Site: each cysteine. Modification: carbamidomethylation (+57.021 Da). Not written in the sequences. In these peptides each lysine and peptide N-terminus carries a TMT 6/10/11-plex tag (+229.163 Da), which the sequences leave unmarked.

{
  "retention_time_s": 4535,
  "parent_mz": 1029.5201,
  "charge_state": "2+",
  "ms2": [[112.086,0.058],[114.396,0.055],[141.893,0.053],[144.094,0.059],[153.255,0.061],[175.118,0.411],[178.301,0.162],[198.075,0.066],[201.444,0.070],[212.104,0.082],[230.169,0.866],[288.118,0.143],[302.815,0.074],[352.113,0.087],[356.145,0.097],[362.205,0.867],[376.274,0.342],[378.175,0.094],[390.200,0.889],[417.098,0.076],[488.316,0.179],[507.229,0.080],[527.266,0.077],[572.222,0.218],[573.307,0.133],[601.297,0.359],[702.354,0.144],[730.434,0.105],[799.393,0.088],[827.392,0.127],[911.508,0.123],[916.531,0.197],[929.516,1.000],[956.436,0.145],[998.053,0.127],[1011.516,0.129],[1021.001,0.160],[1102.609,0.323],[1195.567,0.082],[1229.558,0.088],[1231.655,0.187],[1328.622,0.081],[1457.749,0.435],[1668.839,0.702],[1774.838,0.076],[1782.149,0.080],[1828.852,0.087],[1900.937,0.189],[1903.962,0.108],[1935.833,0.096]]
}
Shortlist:
  CPNPEEGESVLELSLR: 0.99
Modified residues: only the fixed ones
Formula: C84[13C]4H145N22[15N]O31S
Order not fixed by the main ion series: P2-N3, P4-E5, G7-E8, S9-V10, L11-E12, L13-L15
Assignments:
m/z 112.086: R-NH3 immonium
m/z 175.118: y1
m/z 212.104: internal PN
m/z 230.169: whole tag
m/z 356.145: internal PEE
m/z 362.205: a1
m/z 390.200: b1
m/z 488.316: y4
m/z 573.307: a3
m/z 601.297: b3
m/z 730.434: y6
m/z 799.393: a5
m/z 827.392: b5
m/z 916.531: y8
m/z 956.436: b6
m/z 1021.001: precursor-NH3++
m/z 1102.609: y10
m/z 1231.655: y11
m/z 1457.749: y13
m/z 1668.839: y15

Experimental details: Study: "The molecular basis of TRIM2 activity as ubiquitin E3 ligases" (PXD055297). The study covers Homo sapiens and Mus musculus. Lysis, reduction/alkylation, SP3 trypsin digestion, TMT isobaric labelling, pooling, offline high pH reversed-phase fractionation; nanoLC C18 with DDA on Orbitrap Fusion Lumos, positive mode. Recorded for this sample: method: TMT isobaric labelling, high pH reversed-phase fractionation, nanoLC-MS/MS DDA; fraction: fraction 7. Protease for the digest: trypsin. Fragmented by HCD.